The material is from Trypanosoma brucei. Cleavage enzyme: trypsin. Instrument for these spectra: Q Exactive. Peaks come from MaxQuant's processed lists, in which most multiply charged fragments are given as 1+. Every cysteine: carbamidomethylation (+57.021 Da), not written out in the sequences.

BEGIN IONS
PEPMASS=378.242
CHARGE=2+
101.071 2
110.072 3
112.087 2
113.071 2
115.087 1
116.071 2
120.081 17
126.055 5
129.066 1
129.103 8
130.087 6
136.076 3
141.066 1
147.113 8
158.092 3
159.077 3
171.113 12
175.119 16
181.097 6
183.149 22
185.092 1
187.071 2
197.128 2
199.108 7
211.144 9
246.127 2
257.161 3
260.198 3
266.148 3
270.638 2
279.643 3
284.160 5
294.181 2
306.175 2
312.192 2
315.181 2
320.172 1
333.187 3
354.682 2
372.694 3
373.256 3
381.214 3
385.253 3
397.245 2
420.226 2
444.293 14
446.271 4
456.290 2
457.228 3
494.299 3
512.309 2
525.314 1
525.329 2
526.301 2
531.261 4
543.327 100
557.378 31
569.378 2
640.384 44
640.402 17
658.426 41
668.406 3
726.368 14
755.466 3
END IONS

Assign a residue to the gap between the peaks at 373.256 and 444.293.
With a residue mass of 71.037, alanine (A) matches the gap of 71.037.

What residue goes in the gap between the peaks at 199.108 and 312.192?
A difference of 113.084 is observed; it matches leucine or isoleucine (L/I), residue mass 113.084.

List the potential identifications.
PTLAVVR [secure, 99%]

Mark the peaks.
ion	m/z
immonium R-NH3	112.087
y(1)-NH3	158.092
a(2)	171.113
y(1)	175.119
b(2)-H2O	181.097
b(2)	199.108
y(2)-NH3	257.161
b(3)-H2O	294.181
b(3)	312.192
y(3)	373.256
y(4)	444.293
y(5)	557.378
y(6)	658.426

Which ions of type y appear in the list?
y1, y3, y4, y5 and y6.

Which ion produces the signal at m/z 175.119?
m/z 175.119 is y(1): the last residue (R), charge 1+.